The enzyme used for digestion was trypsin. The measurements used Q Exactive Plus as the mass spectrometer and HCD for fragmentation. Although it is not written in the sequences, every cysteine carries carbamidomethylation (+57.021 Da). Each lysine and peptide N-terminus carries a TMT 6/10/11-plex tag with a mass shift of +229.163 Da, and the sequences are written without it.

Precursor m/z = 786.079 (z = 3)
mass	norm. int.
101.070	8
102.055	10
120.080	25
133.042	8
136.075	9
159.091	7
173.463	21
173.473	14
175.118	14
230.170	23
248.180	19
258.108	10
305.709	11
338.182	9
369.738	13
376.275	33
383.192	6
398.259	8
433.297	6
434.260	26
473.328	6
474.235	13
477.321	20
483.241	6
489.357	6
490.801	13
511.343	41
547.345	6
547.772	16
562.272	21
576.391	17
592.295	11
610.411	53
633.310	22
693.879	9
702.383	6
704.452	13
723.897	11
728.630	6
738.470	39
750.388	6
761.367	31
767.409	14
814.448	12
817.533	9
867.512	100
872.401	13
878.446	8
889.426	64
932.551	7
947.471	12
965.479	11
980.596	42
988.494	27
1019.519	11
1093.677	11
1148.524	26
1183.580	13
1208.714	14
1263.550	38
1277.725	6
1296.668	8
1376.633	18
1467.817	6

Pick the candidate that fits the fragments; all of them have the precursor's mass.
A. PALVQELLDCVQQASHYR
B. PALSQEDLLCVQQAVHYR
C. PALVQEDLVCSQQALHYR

A
Tally of matched b and y ions: 19 for A, 5 for B and 7 for C.

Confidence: 0.99
Fragment annotation:
b6	867.512
y7	889.426
b4	610.411
b7	980.596
b3	511.343
b5	738.470
y10	1263.550
y6	761.367
y8	988.494
y9	1148.524
intact tag	230.170
y5	633.310
y4	562.272
y11	1376.633
b9	1208.714
y1	175.118
y7-17	872.401
b8	1093.677
int(QE)	258.108
imm(E)	102.055
y2	338.182
imm(Y)	136.075
b2	398.259
imm(C(cam))	133.042
imm(Q)	101.070
b11	1467.817